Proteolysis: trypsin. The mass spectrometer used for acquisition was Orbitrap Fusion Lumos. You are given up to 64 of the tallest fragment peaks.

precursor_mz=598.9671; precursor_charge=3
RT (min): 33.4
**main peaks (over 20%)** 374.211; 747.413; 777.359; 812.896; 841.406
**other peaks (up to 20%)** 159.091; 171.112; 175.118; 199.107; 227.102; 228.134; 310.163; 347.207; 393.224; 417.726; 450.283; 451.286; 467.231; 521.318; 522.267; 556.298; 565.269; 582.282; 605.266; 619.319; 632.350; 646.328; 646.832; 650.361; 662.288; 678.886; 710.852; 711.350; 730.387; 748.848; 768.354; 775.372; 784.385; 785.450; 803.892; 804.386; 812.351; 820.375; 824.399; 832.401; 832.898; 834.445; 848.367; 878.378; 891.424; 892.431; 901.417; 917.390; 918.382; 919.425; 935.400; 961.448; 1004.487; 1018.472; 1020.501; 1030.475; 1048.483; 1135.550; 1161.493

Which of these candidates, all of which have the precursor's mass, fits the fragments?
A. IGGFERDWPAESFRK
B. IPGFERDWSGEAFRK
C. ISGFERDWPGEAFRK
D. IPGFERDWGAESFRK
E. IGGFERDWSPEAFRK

Selected: E, IGGFERDWSPEAFRK.

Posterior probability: 0.99
Marked peaks: 841.406 y(14)^2 | 747.413 y(6) | 812.896 y(13)^2 | 374.211 y(6)^2 | 521.318 y(4) | 1048.483 b(9) | 650.361 y(5) | 832.898 y(14)-NH3^2 | 832.401 y(14)-H2O^2 | 171.112 b(2) | 775.372 b(7) | 1030.475 b(9)-H2O | 834.445 y(7) | 199.107 internal PE-CO | 227.102 internal PE | 961.448 b(8) | 804.386 y(13)-NH3^2 | 784.385 y(12)^2 | 159.091 imm(W) | 646.832 y(10)^2+i | 711.350 y(11)^2+i | 730.387 y(6)-NH3 | 646.328 y(10)^2 | 710.852 y(11)^2 | 228.134 b(3) | 450.283 y(3) | 1135.550 y(9) | 417.726 y(7)^2 | 803.892 y(13)-H2O^2 | 632.350 y(5)-H2O